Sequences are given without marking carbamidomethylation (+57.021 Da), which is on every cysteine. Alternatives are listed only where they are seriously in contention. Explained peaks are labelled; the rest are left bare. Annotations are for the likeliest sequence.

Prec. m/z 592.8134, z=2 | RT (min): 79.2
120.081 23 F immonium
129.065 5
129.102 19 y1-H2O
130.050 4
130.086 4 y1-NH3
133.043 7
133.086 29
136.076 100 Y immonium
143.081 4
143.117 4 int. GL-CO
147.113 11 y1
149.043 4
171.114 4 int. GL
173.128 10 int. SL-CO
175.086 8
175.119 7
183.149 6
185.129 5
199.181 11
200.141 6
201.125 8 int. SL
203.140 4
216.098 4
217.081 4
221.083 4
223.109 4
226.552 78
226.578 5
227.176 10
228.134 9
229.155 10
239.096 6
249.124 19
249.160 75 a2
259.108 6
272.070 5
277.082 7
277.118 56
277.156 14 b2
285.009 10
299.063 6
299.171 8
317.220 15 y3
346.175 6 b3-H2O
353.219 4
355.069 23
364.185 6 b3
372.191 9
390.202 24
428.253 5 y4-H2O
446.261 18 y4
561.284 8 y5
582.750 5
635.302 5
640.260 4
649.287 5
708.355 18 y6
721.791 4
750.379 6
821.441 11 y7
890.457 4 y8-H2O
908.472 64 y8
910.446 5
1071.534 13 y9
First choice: LYSLFDEGLK (almost certain, 99%)
Modified residues: none
Formula: C56H85N11O17
Mass error: -0.2 ppm
Bonds covered: 8 of 9
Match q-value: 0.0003
Protein match: SLH domain-containing protein (CBS1_02230, A0ABX5QR12)

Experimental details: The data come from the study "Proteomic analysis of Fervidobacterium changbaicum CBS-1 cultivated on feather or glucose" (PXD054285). The sample was taken from Fervidobacterium changbaicum. Conditions of this sample: strain: CBS-1; genome: CP026721. The peptides come from proteins digested with trypsin. Instrument of acquisition: Orbitrap Exploris 480.